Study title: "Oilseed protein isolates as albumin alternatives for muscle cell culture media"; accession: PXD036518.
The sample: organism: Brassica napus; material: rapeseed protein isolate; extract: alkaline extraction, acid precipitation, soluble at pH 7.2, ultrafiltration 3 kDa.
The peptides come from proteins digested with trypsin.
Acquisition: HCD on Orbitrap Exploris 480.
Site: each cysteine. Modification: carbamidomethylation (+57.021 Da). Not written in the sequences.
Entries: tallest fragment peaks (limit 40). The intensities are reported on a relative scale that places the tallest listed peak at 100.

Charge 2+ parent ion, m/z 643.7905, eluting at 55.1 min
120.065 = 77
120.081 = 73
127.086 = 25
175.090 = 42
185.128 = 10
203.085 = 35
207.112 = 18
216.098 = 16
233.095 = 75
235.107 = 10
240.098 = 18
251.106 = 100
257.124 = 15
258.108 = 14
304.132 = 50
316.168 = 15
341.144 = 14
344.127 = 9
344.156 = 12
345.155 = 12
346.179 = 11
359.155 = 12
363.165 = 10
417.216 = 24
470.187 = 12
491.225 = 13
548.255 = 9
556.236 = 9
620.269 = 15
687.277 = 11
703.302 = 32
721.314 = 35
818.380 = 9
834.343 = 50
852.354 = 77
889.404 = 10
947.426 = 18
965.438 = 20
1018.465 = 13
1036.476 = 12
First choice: FSQQETMLAMT
Estimated confidence: confident
Alternatives: none found
PTMs: none
Theoretical neutral mass: 1285.5683 Da
Error: -1.4 ppm
Explained intensity: 92%
Bond coverage: 9 of 10
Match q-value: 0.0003
Neutral mass: 1285.566 Da
Order taken from the database: F1-S2
What each peak is: 120.065: y1 | 251.106: y2 | 235.107: b2 | 363.165: b3 | 491.225: b4 | 620.269: b5 | 721.314: b6 | 852.354: b7 | 965.438: b8 | 1036.476: b9 | 233.095: y2-H2O | 304.132: y3-H2O | 417.216: y4-H2O | 548.255: y5-H2O | 345.155: b3-H2O | 703.302: b6-H2O | 834.343: b7-H2O | 947.426: b8-H2O | 1018.465: b9-H2O | 207.112: a2 | 175.090: internal-AM-CO | 185.128: internal-LA | 203.085: internal-AM | 216.098: internal-SQ | 240.098: internal-QE-H2O | 257.124: internal-QQ | 258.108: internal-QE | 316.168: internal-MLA | 341.144: internal-QET-H2O | 344.156: internal-SQQ | 346.179: internal-TML | 359.155: internal-QET | 120.081: imm. F